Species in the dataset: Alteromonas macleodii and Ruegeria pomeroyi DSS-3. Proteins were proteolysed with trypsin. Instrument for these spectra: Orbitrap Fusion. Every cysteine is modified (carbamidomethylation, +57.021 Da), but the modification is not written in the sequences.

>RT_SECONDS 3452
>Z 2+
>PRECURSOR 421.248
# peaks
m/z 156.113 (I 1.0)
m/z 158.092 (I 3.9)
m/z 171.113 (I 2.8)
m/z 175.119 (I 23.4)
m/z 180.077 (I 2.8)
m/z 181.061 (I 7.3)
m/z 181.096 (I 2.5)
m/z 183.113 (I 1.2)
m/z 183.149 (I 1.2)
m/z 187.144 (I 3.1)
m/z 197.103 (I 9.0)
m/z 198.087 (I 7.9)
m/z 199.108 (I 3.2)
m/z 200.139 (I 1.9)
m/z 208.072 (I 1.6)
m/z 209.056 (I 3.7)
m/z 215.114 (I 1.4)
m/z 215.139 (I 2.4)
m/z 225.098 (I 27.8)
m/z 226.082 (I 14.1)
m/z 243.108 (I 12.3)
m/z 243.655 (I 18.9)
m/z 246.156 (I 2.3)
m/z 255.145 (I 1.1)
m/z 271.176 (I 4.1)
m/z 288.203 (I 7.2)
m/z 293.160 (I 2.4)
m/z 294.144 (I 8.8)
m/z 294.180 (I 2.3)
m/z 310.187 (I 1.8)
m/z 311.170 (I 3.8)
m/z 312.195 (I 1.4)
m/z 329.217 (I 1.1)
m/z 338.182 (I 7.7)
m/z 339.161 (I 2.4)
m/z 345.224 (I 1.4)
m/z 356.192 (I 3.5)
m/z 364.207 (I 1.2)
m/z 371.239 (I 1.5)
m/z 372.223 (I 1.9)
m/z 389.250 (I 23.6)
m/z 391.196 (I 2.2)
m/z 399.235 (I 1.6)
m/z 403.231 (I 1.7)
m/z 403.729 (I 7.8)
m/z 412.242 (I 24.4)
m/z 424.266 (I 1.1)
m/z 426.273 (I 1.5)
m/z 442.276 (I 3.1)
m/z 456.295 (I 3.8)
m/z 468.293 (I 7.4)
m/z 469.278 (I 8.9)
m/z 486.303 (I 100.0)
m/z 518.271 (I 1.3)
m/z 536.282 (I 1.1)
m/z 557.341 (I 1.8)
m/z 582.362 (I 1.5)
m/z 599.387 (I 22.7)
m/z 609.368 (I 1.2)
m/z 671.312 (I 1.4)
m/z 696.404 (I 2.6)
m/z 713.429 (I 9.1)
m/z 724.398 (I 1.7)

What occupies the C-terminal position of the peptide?
Arginine, R.

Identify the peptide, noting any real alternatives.
1) QNLPTLR [near certain, 99%]

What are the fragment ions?
175.119 -> y1, 288.203 -> y2, 389.250 -> y3, 486.303 -> y4, 243.655 -> y4++, 599.387 -> y5, 713.429 -> y6, 243.108 -> b2, 356.192 -> b3, 158.092 -> y1-NH3, 271.176 -> y2-NH3, 371.239 -> y3-H2O, 372.223 -> y3-NH3, 468.293 -> y4-H2O, 469.278 -> y4-NH3, 582.362 -> y5-NH3, 696.404 -> y6-NH3, 225.098 -> b2-H2O, 226.082 -> b2-NH3, 338.182 -> b3-H2O, 536.282 -> b5-H2O, 215.114 -> a2, 412.242 -> prec-H2O++, 171.113 -> internal PT-CO, 181.096 -> internal PT-H2O, 187.144 -> internal TL-CO, 199.108 -> internal PT, 215.139 -> internal TL